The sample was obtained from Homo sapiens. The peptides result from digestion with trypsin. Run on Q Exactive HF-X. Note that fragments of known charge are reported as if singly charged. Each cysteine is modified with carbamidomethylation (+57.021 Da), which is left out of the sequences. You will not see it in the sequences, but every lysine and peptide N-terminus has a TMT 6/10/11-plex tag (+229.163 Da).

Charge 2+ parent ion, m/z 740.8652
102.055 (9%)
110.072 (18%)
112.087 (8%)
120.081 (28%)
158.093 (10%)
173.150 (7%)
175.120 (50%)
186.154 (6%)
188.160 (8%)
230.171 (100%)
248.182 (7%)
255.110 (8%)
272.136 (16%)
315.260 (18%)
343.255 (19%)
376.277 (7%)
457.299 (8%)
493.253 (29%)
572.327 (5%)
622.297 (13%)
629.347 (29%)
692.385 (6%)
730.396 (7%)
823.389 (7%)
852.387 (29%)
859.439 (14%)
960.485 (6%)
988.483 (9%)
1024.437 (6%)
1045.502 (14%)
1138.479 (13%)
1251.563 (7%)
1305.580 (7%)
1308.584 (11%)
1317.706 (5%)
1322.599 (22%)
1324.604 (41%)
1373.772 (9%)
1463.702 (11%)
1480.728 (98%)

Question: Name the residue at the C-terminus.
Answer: Arginine (R)

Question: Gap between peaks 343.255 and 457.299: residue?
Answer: The gap comes to 114.044. The residue that fits is asparagine (N), residue mass 114.043.

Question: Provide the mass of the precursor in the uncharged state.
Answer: That works out to 1479.716 Da: (m/z − 1.00728) × 2.

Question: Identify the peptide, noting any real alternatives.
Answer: LNGDTEEGFNR (0.99)

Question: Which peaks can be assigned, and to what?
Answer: 102.055 -> immonium E, 112.087 -> immonium R-NH3, 120.081 -> immonium F, 158.093 -> y1-NH3, 175.120 -> y1, 230.171 -> intact tag, 272.136 -> y2-NH3, 315.260 -> a1, 343.255 -> b1, 457.299 -> b2, 493.253 -> y4, 622.297 -> y5, 629.347 -> b4, 730.396 -> b5, 852.387 -> y7, 859.439 -> b6, 960.485 -> a7, 988.483 -> b7, 1024.437 -> y9, 1045.502 -> b8, 1138.479 -> y10, 1480.728 -> p

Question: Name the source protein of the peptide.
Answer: ATP-dependent RNA helicase DDX50 (DDX50, Q9BQ39), residues 70 to 80.

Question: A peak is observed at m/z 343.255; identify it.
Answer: m/z: 343.255 | Ion: b1 | Description: the first residue (L), charge 1+

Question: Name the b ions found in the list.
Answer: b1, b2, b4, b5, b6, b7 and b8.

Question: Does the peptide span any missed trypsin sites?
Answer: It has none.